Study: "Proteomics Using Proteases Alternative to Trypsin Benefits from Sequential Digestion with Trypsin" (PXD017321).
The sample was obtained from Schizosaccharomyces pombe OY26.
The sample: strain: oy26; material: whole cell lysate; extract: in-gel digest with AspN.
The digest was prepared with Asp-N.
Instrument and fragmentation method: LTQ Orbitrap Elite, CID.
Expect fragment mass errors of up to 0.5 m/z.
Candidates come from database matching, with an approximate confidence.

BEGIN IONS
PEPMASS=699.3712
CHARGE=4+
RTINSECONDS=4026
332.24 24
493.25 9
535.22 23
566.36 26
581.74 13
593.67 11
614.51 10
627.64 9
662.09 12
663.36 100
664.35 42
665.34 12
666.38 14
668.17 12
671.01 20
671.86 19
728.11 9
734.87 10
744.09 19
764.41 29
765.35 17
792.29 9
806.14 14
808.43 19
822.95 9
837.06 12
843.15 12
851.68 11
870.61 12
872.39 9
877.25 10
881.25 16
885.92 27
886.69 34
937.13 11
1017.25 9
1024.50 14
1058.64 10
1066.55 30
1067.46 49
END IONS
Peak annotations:
m/z 332.24: y6^2
m/z 493.25: b8^2
m/z 566.36: y5
m/z 662.09: y12^2
m/z 663.36: y6
m/z 664.35: y6+i
m/z 764.41: y7
m/z 765.35: y7+i
m/z 885.92: b16^2
m/z 1024.50: y9
m/z 1066.55: b19^2
Shortlist:
  DEKIQKDKAEAESKGLPYTPPLSLH	0.90
Calculated monoisotopic mass: 2793.4549 Da
Mass error: +0.3 ppm
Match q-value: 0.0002
Organism: Schizosaccharomyces pombe
Neutral mass: 2793.456 Da
Stretches of unproven order: D1-K8, A9-S13, K14-L16, P17-Y18, P21-H25